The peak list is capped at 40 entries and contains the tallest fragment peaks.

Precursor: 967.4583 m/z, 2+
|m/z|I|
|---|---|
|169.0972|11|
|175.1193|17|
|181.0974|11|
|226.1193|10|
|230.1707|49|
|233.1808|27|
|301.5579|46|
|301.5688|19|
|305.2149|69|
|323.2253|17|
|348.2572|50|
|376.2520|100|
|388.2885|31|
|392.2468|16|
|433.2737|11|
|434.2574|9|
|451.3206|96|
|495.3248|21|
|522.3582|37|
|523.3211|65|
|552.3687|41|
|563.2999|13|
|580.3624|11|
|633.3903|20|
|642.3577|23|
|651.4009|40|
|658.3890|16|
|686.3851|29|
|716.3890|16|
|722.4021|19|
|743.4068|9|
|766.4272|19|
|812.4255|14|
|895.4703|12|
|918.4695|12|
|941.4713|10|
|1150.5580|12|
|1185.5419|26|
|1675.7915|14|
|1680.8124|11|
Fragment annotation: cleaved tag 305.2149; a1 348.2572; b1 376.2520; y1 451.3206; a2 495.3248; y2 522.3582; b2 523.3211; y3-H2O 633.3903; y3 651.4009; a3 658.3890; b3 686.3851; b4 743.4068; y4 766.4272; b5-H3PO4 812.4255; y5 895.4703; precursor-H3PO4²⁺ 918.4695; b6-H3PO4 941.4713; y8-H3PO4 1150.5580; b8-H3PO4 1185.5419
Best hit: [+304.2071]-AFYGS[+79.9663]EEDEAK[+304.2071] - very high, 99%
Chemical formula: C70[13C]14H127N14[15N]4O31P; Theoretical neutral mass: 1932.9003 Da; Matched intensity: 61%; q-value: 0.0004; From protein: AP-3 complex subunit beta-2 (Ap3b2, Q9JME5); Protein positions: 268-278; Species: Mus musculus; Measured neutral mass: 1932.902 Da; Order not fixed by the main ion series: S5-E6

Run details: The material is from Mus musculus. Sample details: material: brain. The sample was digested using trypsin. Instrument = Q Exactive HF; fragmentation = HCD.